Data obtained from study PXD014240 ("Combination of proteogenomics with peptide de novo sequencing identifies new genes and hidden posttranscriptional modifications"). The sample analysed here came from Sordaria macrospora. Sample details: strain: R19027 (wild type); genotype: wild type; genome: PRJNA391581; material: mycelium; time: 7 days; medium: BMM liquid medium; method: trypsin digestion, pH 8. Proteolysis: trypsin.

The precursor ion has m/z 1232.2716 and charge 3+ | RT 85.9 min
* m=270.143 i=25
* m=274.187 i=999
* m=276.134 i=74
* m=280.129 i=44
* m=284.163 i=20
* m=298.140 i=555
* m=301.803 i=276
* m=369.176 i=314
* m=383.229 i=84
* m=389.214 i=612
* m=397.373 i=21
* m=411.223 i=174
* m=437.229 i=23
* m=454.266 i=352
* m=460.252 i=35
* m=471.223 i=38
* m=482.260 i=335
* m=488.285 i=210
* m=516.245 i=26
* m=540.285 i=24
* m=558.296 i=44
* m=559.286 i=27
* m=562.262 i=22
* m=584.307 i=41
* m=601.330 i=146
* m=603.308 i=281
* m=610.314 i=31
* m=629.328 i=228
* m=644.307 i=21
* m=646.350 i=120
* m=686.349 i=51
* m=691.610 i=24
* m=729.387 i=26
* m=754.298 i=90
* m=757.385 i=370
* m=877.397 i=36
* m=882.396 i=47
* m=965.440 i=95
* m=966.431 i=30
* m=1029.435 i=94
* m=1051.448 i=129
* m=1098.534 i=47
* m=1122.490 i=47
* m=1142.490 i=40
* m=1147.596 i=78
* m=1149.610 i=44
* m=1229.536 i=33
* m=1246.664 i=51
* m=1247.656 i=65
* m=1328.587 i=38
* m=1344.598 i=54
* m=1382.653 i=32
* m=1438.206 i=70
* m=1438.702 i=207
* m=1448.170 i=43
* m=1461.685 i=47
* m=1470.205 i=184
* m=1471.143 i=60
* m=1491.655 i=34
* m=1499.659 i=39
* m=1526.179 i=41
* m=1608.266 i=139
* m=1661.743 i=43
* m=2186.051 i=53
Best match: APEALFQPSVLGLESGGIHVTTFNSIM(ox)KC(triox)DVDVR
Confidence in the match: weak, 40%
Neutral mass: 3693.793 Da
Assigned peaks:
270.143,a3
274.187,y2
276.134,internal FQ
280.129,b3-H2O
284.163,internal PSV
298.140,b3
369.176,b4
389.214,y3
411.223,internal PEAL
454.266,a5
460.252,internal ALFQ
482.260,b5
488.285,y4
601.330,a6
603.308,y5
629.328,b6
686.349,internal PEALFQ
729.387,a7
754.298,y6
757.385,b7
882.396,y7
965.440,y8-CH4SO
1029.435,y8